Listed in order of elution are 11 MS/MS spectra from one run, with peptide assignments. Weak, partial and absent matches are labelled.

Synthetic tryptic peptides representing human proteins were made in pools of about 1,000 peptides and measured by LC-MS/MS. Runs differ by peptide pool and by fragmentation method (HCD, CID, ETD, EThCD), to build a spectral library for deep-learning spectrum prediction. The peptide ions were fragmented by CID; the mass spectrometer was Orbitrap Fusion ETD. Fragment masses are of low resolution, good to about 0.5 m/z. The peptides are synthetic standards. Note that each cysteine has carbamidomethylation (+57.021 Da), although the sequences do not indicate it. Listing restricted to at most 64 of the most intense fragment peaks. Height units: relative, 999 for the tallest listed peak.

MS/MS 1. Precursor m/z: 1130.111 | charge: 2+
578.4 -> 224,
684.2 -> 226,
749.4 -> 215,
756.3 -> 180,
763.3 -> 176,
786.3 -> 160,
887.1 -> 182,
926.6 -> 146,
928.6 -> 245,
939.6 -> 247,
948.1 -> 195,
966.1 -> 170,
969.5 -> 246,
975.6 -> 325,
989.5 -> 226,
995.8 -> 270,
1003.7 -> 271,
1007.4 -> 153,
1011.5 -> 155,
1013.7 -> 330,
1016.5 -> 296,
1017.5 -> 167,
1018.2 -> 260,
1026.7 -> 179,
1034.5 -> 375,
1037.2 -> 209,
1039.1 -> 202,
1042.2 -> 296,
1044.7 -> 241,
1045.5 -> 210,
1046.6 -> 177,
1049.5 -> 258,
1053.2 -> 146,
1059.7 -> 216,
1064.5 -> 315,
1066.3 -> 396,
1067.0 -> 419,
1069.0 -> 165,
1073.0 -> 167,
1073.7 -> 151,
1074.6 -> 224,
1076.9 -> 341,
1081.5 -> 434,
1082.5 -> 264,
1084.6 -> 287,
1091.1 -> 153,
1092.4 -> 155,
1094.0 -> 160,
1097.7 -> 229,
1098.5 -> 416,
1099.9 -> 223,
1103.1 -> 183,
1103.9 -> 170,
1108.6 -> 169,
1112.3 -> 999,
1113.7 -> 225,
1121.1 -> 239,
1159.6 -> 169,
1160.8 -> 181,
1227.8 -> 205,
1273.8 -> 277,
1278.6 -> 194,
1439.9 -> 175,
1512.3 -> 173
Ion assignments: no assignments
First choice: unassigned

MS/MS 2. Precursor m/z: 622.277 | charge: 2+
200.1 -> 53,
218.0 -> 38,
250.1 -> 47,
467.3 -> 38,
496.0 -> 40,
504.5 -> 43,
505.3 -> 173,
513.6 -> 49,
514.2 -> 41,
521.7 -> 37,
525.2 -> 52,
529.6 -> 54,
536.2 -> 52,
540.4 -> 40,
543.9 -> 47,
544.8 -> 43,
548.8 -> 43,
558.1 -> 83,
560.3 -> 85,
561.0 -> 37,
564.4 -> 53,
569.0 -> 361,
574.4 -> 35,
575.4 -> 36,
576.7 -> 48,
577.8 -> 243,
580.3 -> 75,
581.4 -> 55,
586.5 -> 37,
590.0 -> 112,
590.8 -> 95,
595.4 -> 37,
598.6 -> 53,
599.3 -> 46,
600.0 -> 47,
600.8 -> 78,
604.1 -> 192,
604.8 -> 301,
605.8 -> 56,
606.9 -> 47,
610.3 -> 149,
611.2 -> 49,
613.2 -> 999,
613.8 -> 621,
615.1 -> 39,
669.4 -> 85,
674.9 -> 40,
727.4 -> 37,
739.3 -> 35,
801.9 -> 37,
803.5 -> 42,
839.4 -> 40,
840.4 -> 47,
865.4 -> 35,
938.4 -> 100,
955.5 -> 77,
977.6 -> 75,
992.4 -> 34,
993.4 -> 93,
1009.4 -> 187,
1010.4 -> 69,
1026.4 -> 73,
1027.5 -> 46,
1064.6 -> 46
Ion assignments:
* 218.0 = y2
* 525.2 = y5
* 669.4 = y7
* 575.4 = b5
* 955.5 = b9
* 1026.4 = b10
* 577.8 = b11^2
* 200.1 = y2-H2O
* 595.4 = y6-NH3
* 839.4 = b8-NH3
* 938.4 = b9-NH3
* 1009.4 = b10-NH3
* 569.0 = b11-H2O^2
* 558.1 = b5-NH3 or y11^2
* 613.2 = precursor-H2O^2
* 1010.4 = b10-NH3 iso1
* 1027.5 = b10 iso1
First choice: QGTCQGSHVAQA [almost certain]
Explained intensity: 42%

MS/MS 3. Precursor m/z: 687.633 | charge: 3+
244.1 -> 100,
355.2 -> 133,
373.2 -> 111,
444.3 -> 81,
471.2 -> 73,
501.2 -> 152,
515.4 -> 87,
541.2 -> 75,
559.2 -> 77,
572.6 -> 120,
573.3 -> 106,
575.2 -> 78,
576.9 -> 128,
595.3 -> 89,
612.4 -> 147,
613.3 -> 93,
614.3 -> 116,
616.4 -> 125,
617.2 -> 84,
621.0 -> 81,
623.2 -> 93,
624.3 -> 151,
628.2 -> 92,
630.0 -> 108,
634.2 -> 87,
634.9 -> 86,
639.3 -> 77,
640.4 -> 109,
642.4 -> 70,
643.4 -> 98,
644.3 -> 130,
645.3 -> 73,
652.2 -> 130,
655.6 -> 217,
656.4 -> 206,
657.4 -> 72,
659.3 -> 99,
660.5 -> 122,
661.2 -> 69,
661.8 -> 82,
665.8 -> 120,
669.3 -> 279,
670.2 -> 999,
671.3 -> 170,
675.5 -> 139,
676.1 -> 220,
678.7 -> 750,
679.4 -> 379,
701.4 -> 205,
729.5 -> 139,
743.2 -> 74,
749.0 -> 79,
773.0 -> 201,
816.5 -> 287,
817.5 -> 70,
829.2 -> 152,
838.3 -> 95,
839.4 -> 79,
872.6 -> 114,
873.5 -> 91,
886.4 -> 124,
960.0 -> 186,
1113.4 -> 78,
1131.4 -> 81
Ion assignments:
* 816.5 = y7
* 373.2 = b4
* 501.2 = b6
* 701.4 = b8
* 623.2 = b14^2
* 355.2 = b4-H2O
* 444.3 = b5 or b10^2
* 817.5 = y7 iso1
First choice: EADGAGEAGEAGETAPEDEKK [highly likely]; or SPSTDATTTSNNTNPGMTTY [less likely]
Different peptides fit this precursor.
Explained intensity: 12%

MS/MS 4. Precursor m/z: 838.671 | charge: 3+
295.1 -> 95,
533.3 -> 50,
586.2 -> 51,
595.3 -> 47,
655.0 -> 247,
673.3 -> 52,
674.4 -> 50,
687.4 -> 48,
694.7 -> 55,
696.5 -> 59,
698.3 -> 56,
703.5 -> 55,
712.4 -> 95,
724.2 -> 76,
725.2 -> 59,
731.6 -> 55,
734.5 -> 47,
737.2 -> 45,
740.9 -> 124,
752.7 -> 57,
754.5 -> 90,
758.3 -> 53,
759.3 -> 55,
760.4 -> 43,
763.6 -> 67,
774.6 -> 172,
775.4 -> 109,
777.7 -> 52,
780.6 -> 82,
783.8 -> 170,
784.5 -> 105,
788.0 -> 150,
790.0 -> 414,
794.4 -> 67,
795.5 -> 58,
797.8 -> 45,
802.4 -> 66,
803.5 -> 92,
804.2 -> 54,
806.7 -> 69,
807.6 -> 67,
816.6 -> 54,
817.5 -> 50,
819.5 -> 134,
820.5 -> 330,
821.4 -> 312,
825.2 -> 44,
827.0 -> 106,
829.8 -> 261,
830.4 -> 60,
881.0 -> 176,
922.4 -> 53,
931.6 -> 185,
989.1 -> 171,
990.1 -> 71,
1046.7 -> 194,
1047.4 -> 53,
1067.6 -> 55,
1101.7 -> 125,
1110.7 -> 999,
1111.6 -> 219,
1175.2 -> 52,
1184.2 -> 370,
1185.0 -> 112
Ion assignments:
* 295.1 = y2
* 754.5 = y6
* 825.2 = y7
* 586.2 = b5
* 673.3 = b6
* 788.0 = b14^2
* 881.0 = b16^2
* 931.6 = b17^2
* 989.1 = b18^2
* 1046.7 = b19^2
* 1110.7 = b20^2
* 740.9 = b20^3
* 1101.7 = b20-H2O^2
* 790.0 = y21^3 or b21^3
* 1184.2 = b21^2 or y21^2
First choice: FSHVDSPNSECKGEDATDDQFE [almost certain]
Explained intensity: 42%

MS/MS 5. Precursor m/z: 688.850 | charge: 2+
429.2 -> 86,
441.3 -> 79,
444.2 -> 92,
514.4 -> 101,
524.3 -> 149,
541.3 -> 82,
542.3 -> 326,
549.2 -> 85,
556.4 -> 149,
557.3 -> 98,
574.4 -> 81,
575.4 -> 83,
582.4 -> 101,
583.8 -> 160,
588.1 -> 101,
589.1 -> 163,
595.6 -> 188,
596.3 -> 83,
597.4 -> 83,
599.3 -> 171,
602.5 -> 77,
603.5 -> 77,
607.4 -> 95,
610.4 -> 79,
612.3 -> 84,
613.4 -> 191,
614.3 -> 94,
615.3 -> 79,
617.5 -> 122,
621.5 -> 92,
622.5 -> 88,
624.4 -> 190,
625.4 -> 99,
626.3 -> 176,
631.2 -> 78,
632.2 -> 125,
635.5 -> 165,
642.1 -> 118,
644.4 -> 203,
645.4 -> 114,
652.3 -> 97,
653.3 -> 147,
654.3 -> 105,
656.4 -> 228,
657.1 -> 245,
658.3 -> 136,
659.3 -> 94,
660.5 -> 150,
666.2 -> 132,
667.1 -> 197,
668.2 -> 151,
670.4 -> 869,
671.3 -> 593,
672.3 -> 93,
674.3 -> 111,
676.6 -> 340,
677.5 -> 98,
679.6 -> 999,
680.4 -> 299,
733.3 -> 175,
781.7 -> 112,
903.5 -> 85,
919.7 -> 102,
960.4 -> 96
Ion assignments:
* 549.2 = y5
* 733.3 = y7
* 903.5 = y9
* 960.4 = y10
* 644.4 = b7
* 626.3 = b7-H2O
* 679.6 = precursor-H2O^2
First choice: SVTEGGIALDETGK [more likely than not]

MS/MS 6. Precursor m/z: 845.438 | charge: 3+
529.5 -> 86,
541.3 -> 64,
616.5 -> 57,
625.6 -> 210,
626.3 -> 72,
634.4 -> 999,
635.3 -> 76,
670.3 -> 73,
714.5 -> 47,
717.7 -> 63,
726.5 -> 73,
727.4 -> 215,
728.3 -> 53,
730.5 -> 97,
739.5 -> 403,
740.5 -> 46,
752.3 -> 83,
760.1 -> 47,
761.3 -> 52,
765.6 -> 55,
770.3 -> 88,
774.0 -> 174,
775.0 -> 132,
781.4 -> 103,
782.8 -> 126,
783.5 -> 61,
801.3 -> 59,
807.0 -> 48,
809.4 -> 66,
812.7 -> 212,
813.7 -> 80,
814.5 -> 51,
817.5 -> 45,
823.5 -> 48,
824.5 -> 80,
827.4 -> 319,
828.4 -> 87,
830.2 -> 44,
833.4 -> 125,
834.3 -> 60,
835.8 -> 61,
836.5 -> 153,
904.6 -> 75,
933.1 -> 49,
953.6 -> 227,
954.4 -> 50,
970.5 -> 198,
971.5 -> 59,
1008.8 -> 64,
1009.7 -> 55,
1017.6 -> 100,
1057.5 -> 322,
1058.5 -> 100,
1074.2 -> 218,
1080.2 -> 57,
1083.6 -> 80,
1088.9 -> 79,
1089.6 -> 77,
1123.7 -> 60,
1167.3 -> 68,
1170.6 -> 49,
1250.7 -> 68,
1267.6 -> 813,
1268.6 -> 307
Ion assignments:
* 726.5 = y6
* 823.5 = y7
* 1123.7 = y10
* 739.5 = y13^2
* 752.3 = b7
* 970.5 = b9
* 1057.5 = b10
* 529.5 = b10^2
* 1170.6 = b11
* 730.5 = y13-H2O^2
* 774.0 = y14-H2O^2
* 953.6 = b9-NH3
* 782.8 = y14^2 or b15-H2O^2
* 954.4 = b9-NH3 iso1
* 971.5 = b9 iso1
* 1058.5 = b10 iso1
First choice: QEIPAGRM[Oxidation]ASLLKNGEPEAELHK [more likely than not]

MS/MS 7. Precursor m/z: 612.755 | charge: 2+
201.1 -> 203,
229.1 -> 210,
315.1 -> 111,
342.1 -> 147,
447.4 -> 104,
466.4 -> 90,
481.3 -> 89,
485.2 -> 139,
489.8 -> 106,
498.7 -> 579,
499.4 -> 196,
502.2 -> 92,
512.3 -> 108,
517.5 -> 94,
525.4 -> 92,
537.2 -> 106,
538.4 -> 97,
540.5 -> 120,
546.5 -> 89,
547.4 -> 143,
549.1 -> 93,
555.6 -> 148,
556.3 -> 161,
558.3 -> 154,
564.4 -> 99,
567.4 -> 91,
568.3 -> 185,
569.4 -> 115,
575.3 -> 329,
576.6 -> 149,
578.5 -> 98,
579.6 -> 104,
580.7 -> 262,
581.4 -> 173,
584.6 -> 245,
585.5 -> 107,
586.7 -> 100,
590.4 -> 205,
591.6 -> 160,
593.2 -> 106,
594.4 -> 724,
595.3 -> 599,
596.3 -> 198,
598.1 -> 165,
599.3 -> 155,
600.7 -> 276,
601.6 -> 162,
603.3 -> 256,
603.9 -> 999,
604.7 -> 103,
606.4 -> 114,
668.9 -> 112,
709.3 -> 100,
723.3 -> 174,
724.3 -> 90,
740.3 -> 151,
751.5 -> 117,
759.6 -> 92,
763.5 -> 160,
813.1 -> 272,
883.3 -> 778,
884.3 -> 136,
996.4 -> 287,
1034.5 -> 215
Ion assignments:
* 485.2 = y4
* 723.3 = y6
* 883.3 = y7
* 996.4 = y8
* 498.7 = y8^2
* 229.1 = b2
* 342.1 = b3
* 502.2 = b4
* 603.3 = b5
* 740.3 = b6
* 1034.5 = b8
* 201.1 = a2
* 575.3 = b9^2 or a5
* 603.9 = precursor-H2O^2
* 724.3 = y6 iso1
* 884.3 = y7 iso1
First choice: DLICTHFM[Oxidation]DG [almost certain]
Explained intensity: 38%

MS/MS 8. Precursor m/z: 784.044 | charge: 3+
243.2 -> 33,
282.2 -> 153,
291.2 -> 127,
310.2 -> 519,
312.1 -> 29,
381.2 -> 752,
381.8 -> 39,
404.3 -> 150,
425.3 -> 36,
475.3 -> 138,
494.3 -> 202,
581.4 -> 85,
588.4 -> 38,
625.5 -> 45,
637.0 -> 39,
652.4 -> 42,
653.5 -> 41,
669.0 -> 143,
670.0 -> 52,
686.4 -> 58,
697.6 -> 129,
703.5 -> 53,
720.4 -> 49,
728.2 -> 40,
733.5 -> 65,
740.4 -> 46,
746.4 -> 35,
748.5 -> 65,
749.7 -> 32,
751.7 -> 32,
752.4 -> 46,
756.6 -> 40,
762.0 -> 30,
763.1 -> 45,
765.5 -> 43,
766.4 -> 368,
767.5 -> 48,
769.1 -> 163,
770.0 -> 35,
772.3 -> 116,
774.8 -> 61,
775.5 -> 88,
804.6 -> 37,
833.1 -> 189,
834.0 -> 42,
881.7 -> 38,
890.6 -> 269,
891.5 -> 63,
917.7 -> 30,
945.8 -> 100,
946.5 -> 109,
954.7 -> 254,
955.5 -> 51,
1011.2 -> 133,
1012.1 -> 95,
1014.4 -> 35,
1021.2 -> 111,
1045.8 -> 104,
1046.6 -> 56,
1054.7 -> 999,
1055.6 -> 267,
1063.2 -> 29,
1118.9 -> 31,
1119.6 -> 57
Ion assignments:
* 310.2 = y2
* 652.4 = y6
* 765.5 = y7
* 625.5 = y11^2
* 669.0 = y12^2
* 733.5 = y13^2
* 769.1 = y14^2
* 804.6 = y15^2
* 833.1 = y16^2
* 890.6 = y17^2
* 1011.2 = y19^2
* 1054.7 = y20^2
* 243.2 = b2
* 686.4 = b6
* 1014.4 = b10
* 1021.2 = b20^2
* 748.5 = y7-NH3
* 312.1 = b3-H2O
* 954.7 = y18^2 or b19-H2O^2
First choice: LESLQDGAAESPYSHLGGIDYK [almost certain]
Explained intensity: 43%

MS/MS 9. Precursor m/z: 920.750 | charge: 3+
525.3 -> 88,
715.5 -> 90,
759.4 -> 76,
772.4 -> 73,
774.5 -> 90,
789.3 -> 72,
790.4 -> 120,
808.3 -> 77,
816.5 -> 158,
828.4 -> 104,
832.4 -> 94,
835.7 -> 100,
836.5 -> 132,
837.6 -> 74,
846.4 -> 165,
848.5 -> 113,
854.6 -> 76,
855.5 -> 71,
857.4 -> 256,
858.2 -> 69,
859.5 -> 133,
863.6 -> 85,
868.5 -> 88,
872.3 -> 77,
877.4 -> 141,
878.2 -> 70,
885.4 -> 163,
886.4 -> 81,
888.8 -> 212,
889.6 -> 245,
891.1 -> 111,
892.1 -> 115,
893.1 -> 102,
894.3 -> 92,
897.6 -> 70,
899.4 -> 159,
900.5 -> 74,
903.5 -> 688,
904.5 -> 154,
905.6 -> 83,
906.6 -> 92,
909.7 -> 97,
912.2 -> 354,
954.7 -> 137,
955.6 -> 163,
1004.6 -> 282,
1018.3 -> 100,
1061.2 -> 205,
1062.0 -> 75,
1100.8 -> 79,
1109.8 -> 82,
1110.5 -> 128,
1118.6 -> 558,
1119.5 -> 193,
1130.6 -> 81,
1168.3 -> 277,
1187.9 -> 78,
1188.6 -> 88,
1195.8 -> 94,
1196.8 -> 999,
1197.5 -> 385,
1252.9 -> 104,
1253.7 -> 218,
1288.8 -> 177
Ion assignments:
* 759.4 = y13^2
* 816.5 = y14^2
* 1004.6 = y17^2
* 1061.2 = y18^2
* 1118.6 = y19^2
* 1168.3 = y20^2
* 1196.8 = y21^2
* 1252.9 = y22^2
* 1288.8 = y23^2
* 525.3 = b6
* 774.5 = b15^2
* 1018.3 = b19^2
First choice: SPALGVDIVNYNSGCNEN[Deamidated]EADHLDR [about even]; or SPALGVDIVNYNSGCN[Deamidated]ENEADHLDR [less likely]; or SPALGVDIVNYN[Deamidated]SGCNENEADHLDR [less likely]
Same sequence; the site is what is uncertain.

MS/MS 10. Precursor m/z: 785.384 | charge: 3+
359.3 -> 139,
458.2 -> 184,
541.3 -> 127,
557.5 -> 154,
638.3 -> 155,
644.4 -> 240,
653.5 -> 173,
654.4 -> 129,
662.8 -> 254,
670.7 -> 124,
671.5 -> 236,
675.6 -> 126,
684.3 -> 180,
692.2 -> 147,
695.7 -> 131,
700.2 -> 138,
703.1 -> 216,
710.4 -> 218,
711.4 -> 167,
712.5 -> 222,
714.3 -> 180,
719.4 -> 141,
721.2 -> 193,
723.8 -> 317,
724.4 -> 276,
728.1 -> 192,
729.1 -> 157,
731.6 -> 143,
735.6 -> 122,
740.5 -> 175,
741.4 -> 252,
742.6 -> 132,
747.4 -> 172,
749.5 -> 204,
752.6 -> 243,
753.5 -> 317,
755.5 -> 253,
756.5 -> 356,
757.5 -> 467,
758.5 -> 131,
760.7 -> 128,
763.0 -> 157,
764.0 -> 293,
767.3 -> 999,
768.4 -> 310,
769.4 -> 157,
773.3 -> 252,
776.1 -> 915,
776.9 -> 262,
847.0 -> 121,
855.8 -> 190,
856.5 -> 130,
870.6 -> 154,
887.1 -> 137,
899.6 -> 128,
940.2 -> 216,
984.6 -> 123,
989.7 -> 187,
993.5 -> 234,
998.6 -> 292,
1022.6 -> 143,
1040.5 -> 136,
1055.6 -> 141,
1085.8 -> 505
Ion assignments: no assignments
First choice: no peptide assigned

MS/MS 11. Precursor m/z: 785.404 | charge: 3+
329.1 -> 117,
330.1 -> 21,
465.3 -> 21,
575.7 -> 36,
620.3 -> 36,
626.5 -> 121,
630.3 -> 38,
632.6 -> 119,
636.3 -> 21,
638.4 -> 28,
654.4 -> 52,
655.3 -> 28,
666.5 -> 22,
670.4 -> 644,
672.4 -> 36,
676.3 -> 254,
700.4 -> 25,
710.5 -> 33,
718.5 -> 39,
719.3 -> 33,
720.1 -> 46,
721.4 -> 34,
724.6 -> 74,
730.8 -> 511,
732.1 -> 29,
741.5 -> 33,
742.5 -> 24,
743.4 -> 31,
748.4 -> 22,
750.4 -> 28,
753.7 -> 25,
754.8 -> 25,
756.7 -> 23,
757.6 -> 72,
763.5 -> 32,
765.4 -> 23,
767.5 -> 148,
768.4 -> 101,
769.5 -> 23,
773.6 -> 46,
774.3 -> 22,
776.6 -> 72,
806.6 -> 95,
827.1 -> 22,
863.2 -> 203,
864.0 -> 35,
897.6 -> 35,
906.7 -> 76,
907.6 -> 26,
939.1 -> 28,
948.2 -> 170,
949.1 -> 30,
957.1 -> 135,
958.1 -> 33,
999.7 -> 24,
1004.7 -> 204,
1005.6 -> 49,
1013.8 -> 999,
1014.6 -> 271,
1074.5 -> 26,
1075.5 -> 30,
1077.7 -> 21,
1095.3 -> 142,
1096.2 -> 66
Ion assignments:
* 329.1 = y2
* 630.3 = y5
* 743.4 = y6
* 806.6 = b16^2
* 863.2 = b17^2
* 957.1 = b19^2
* 1013.8 = b20^2
* 676.3 = b20^3
* 1095.3 = b21^2
* 730.8 = b21^3
* 948.2 = b19-H2O^2
* 1004.7 = b20-H2O^2
* 632.6 = y11^2 or b19-H2O^3
* 670.4 = b13^2 or b20-H2O^3
First choice: TTHAPPGDTLVHLGDVLSTLYF [highly likely]
Explained intensity: 62%